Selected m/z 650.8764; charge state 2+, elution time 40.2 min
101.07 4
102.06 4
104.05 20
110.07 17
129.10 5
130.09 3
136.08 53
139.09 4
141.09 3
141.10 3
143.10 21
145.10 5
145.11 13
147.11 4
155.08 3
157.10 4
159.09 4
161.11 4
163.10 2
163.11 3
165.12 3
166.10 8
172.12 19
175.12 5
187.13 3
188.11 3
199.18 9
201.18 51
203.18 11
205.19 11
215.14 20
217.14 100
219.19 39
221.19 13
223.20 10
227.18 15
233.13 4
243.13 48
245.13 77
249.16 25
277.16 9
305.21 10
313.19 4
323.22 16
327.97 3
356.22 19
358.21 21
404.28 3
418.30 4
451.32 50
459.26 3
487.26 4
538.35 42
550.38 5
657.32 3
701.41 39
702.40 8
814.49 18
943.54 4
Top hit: MLLELYSK[+304.2054] (high)
Precursor error: -2.5 ppm | Intensity explained: 63% | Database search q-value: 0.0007
Fragment ions: 102.06: imm. E, 104.05: imm. M, 136.08: imm. Y, 199.18: internal-LL-CO, 215.14: internal-LE-CO, 217.14: a2, 227.18: internal-LL, 243.13: internal-LE, 245.13: b2, 249.16: internal-LY-CO, 277.16: internal-LY, 356.22: internal-LLE, 358.21: b3, 451.32: y1, 459.26: a4, 487.26: b4, 538.35: y2, 701.41: y3, 814.49: y4, 943.54: y5

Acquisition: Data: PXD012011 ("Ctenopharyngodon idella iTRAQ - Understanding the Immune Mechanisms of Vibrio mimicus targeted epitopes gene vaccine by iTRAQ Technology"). In terms of species, the sample is from Ctenopharyngodon idella. Grass carp were immunised with a targeted-epitope gene vaccine against Vibrio mimicus and the host proteome was compared with a control using iTRAQ labelling. The samples were the same as those used for RNA sequencing. Proteins were digested with trypsin. MS/MS acquired on Q Exactive.